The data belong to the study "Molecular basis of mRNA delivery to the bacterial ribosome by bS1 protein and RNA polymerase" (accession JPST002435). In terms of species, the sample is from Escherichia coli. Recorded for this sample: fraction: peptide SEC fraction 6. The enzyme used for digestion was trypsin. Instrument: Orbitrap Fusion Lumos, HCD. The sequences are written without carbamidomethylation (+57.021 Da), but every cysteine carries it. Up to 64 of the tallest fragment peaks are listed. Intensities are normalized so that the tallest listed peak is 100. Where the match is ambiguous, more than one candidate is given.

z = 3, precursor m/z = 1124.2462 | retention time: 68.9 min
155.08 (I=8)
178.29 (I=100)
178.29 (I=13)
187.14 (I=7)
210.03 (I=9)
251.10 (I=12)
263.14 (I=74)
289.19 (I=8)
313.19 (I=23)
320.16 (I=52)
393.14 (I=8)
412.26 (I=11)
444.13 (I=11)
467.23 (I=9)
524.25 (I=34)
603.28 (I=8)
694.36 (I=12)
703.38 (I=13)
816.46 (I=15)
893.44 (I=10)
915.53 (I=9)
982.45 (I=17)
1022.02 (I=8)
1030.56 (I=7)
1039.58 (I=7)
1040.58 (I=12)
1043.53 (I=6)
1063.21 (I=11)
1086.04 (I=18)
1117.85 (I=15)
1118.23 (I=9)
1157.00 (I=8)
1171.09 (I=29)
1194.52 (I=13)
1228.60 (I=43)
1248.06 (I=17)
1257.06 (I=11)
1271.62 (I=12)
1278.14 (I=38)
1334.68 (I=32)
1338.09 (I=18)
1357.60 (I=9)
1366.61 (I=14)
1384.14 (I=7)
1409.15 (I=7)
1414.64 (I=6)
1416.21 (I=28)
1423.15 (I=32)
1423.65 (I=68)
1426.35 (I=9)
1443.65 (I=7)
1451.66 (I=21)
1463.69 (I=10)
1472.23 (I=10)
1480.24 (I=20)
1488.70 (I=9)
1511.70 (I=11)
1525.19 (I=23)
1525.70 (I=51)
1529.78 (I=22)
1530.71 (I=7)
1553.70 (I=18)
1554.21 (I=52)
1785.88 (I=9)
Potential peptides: none found